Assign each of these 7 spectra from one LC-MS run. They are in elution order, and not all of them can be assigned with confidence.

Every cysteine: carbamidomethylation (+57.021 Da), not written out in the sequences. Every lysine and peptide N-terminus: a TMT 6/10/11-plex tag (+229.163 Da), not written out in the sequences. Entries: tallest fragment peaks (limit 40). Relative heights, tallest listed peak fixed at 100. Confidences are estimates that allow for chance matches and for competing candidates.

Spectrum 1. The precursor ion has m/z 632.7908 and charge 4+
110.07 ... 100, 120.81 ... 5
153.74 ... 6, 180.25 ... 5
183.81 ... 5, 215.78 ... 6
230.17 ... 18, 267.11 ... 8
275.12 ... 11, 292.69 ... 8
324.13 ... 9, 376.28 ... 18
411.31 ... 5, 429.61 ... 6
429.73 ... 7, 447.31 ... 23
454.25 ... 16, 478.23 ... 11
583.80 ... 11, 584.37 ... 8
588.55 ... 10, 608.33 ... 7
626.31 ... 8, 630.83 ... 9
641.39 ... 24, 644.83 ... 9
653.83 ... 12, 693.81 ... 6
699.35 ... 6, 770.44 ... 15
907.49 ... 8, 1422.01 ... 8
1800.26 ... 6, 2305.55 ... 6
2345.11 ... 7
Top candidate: S[Phospho]SSRPCS[Phospho]PVHHHEGHAK (confidence 25%); or SSS[Phospho]RPCS[Phospho]PVHHHEGHAK (confidence 20%); or SS[Phospho]SRPCS[Phospho]PVHHHEGHAK (confidence 20%); or S[Phospho]S[Phospho]SRPCSPVHHHEGHAK (confidence 5%); or none of these (confidence 30%)
The site of the modification is ambiguous.
Observed mass: 2527.134 Da
Peak assignments (first sequence):
mz,ion
110.07,immonium H
230.17,intact tag
267.11,int. HE
275.12,int. HH
292.69,y3++
324.13,int. HEG
376.28,y1+
447.31,y2+
454.25,y6++
584.37,y3+
641.39,y4+
693.81,b10-H3PO4++
770.44,y5+
907.49,y6+

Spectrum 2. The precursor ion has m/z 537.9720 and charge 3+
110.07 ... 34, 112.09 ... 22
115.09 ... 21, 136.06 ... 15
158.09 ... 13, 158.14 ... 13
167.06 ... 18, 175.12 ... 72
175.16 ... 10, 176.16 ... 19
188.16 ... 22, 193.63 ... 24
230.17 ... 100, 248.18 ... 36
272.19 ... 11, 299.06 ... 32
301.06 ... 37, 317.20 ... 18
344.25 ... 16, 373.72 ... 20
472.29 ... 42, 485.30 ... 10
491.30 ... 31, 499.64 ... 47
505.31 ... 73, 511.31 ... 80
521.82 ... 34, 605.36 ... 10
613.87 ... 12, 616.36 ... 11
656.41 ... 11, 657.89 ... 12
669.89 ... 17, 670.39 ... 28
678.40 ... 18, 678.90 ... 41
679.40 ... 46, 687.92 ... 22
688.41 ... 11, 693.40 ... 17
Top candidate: RTEKS[Phospho]PSLR (confidence 98%)
Matched intensity: 34%
Cleavages seen: 3 of 8
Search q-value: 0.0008
Observed mass: 1610.894 Da
Stretches of unproven order: R1-E3, K4-S5, P6-L8
Peak assignments:
mz,ion
112.09,immonium R-NH3
158.09,y1-NH3+
175.12,y1+
230.17,intact tag
472.29,y4+
505.31,precursor-H3PO4+++
521.82,b5-H3PO4++
613.87,b7-H3PO4++
616.36,b3+

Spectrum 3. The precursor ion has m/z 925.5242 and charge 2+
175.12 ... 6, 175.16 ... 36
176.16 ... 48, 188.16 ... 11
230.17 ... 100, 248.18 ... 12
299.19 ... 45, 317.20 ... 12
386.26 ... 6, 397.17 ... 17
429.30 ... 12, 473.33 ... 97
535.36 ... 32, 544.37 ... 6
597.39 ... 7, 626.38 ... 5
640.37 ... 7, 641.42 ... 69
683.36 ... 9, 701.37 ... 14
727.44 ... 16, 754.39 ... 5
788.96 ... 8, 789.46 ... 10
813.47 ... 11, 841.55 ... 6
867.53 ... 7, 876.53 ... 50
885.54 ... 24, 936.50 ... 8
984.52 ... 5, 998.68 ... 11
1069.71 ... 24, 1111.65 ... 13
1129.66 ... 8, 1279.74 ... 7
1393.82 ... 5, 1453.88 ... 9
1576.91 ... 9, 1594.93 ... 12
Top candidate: S[Phospho]PTADAKPAPK (confidence 99%)
Matched intensity: 63%
Cleavages seen: 6 of 10
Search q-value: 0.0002
Observed mass: 1849.034 Da
Stretches of unproven order: P2-D5, P10-K11
Peak assignments:
mz,ion
230.17,intact tag
397.17,b1+
429.30,int. AK
473.33,y2+
535.36,y6++
544.37,y3+
597.39,int. AKPA
640.37,b9-H3PO4++
641.42,y4+
683.36,b5-H3PO4+
727.44,y10++
754.39,b6-H3PO4+
813.47,int. PTADAK
876.53,precursor-H3PO4++
998.68,y5+
1069.71,y6+
1111.65,b7-H3PO4+
1279.74,b9-H3PO4+
1453.88,y10+

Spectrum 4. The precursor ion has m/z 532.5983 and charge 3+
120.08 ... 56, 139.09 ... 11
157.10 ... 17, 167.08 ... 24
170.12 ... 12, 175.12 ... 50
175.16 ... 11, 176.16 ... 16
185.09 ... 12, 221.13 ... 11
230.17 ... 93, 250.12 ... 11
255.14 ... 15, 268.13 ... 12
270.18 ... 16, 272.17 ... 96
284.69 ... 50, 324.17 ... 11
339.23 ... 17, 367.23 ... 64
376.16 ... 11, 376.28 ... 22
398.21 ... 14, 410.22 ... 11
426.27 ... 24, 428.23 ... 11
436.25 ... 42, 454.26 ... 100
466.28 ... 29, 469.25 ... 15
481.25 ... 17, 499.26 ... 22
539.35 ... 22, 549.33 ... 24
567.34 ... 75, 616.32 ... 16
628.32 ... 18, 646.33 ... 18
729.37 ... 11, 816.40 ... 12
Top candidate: HSLPSTFASS[Phospho]PR (confidence 90%); or HSLPSTFAS[Phospho]SPR (confidence 10%)
The site of the modification is ambiguous.
Matched intensity: 70%
Cleavages seen: 5 of 11
Observed mass: 1594.773 Da
Stretches of unproven order: P4-S10
Peak assignments (first sequence):
mz,ion
120.08,immonium F
157.10,int. PS-CO
167.08,int. PS-H2O
175.12,y1+
185.09,int. PS
230.17,intact tag
255.14,y2-NH3+
272.17,y2+
339.23,a1+
367.23,b1+
426.27,a2+
428.23,y4-H3PO4+
436.25,b2-H2O+
454.26,b2+
499.26,y5-H3PO4+
539.35,a3+
549.33,b3-H2O+
567.34,b3+
646.33,y6-H3PO4+

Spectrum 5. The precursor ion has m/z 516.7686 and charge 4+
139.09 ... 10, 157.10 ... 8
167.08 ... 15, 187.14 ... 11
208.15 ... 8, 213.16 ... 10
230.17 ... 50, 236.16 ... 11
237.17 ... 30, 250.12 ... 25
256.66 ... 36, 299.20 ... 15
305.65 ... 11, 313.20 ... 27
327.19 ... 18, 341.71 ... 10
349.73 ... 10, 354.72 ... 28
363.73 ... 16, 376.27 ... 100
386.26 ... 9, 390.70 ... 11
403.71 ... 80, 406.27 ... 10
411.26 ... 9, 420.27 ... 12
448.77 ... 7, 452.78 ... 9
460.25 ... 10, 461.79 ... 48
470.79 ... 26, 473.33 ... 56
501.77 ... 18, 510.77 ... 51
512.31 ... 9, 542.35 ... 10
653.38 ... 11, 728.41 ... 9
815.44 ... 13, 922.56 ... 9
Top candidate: RGS[Phospho]LTLTISGES[Phospho]PK (confidence 95%)
Matched intensity: 63%
Cleavages seen: 3 of 13
Observed mass: 2063.045 Da
Stretches of unproven order: R1-S3, L4-S12
Peak assignments:
mz,ion
230.17,intact tag
237.17,y2++
256.66,b3-H3PO4++
305.65,b3++
313.20,b4-H3PO4++
363.73,b5-H3PO4++
376.27,y1+
403.71,b5-H2O++
420.27,b6-H3PO4++
460.25,b6-H2O++
470.79,b7-H3PO4++
473.33,y2+
510.77,b7-H2O++
512.31,b3-H3PO4+
542.35,y3-H3PO4+
728.41,y5-H3PO4+
815.44,y6-H3PO4+

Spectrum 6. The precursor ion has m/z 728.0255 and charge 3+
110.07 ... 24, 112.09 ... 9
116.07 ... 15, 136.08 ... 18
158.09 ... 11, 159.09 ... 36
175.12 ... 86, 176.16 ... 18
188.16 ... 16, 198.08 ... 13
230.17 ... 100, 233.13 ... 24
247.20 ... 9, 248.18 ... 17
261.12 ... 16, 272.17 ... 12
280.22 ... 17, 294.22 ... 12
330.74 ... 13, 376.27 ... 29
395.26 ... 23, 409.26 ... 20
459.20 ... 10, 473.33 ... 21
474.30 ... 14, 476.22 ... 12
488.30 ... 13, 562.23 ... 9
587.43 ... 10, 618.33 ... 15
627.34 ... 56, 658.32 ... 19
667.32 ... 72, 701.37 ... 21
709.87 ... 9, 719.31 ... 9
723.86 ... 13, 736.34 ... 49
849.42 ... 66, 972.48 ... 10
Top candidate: KTEGTY[Phospho]DLPYWDR (confidence 85%); or KTEGT[Phospho]YDLPYWDR (confidence 15%)
The site of the modification is ambiguous.
Matched intensity: 64%
Cleavages seen: 7 of 12
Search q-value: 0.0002
Observed mass: 2181.055 Da
Stretches of unproven order: T2-E3, G4-T5, Y6-D7, P9-Y10, W11-D12
Peak assignments (first sequence):
mz,ion
112.09,immonium R-NH3
136.08,immonium Y
158.09,y1-NH3+
159.09,immonium W
175.12,y1+
230.17,intact tag
233.13,int. PY-CO
261.12,int. PY
294.22,b1++
409.26,b3++
459.20,y3-NH3+
476.22,y3+
488.30,b5++
562.23,int. PYWD
587.43,b1+
658.32,b7-H2O++
667.32,b7++
719.31,y5-NH3+
723.86,b8++
736.34,y5+
849.42,y6+

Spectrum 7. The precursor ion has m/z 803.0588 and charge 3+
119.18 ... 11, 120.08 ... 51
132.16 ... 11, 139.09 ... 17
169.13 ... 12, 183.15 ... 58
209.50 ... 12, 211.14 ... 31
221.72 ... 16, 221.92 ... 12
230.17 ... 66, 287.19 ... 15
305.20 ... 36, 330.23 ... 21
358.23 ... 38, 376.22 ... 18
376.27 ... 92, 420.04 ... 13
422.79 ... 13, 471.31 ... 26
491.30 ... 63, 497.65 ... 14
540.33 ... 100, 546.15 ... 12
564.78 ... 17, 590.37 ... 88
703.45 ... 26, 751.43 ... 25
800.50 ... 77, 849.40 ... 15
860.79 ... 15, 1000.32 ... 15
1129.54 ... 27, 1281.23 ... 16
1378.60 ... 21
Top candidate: GALS[Phospho]PGGFDDS[Phospho]TLPLVDK (confidence 55%); or GALS[Phospho]PGGFDDST[Phospho]LPLVDK (confidence 40%)
The site of the modification is ambiguous.
Observed mass: 2406.155 Da
Peak assignments (first sequence):
mz,ion
120.08,immonium F
183.15,int. LP-CO
211.14,int. LP
230.17,intact tag
287.19,b1+
330.23,a2+
358.23,b2+
376.27,y1+
471.31,b3+
491.30,y2+
540.33,b4-H3PO4+
590.37,y3+
703.45,y4+
751.43,b7-H3PO4+
800.50,y5+
849.40,b7+

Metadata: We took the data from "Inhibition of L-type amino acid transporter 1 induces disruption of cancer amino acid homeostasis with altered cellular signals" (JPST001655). Species: Homo sapiens. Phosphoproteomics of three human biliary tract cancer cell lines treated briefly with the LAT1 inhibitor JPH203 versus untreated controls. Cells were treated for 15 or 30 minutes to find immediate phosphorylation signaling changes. The sample: material: biliary tract cancer cells; strain: KKU-213; time: 30 min; extract: Fe(III)-IMAC phosphopeptide enrichment. The protease here was trypsin. Spectra were acquired on Q Exactive.